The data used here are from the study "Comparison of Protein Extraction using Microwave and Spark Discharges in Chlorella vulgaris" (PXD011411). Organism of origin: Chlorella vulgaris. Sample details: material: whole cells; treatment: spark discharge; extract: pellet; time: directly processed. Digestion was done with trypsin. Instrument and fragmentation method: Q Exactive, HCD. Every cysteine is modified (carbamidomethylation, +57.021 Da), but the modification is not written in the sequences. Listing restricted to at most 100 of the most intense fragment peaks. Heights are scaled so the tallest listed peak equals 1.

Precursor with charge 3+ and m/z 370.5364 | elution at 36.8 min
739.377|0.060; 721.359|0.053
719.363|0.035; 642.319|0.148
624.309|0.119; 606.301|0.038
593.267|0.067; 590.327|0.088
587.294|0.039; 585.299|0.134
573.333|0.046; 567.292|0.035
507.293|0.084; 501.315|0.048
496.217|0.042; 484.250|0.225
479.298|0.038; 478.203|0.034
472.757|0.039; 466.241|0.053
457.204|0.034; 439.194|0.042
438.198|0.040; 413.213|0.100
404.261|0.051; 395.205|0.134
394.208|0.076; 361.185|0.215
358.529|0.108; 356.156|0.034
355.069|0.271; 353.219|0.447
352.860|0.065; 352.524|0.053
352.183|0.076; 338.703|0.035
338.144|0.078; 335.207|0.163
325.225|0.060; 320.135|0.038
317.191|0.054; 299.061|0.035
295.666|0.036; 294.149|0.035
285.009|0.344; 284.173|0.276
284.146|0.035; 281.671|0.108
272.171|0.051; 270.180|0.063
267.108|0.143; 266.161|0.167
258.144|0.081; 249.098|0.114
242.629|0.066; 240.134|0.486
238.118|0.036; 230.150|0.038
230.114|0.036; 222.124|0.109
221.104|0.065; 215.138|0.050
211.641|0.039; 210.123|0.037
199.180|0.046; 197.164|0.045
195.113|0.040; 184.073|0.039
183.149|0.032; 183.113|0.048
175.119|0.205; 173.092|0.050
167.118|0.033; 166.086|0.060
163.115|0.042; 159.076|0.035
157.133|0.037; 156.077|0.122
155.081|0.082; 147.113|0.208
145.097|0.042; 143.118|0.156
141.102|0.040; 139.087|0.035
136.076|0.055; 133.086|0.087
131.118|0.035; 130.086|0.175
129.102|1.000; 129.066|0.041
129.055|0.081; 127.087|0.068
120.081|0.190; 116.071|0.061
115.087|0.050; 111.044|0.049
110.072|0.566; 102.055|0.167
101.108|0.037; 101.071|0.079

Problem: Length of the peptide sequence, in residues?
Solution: 10 residues in total.

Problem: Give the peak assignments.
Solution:
147.113,y1 +K
284.173,y2 +H
413.213,y3 +E
484.250,y4 +A
242.629,y4++
585.299,y5 +T
642.319,y6 +G
739.377,y7 +P
258.144,b2 +EK
129.102,y1-H2O
130.086,y1-NH3
266.161,y2-H2O
395.205,y3-H2O
466.241,y4-H2O
567.292,y5-H2O
284.146,y5-H2O++
624.309,y6-H2O
721.359,y7-H2O
361.185,y7-H2O++
240.134,b2-H2O
353.219,b3-H2O
507.293,b5-H2O
102.055,a1
230.150,a2
230.114,int. GTA
320.135,int. AEH-H2O
338.144,int. AEH
439.194,int. TAEH
593.267,int. PGTAEH
101.108,imm(K)
110.072,imm(H)

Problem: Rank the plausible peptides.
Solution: EKIPGTAEHK (prob. 99%)

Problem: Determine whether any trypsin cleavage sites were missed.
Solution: Uncut after K2; total 1.

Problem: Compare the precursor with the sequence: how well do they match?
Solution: Calculated m/z 370.5365 implies an error of -0.3 ppm.

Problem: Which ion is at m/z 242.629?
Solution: The signal at m/z 242.629 is annotated y4++: the last 4 residues (AEHK), charge 2+.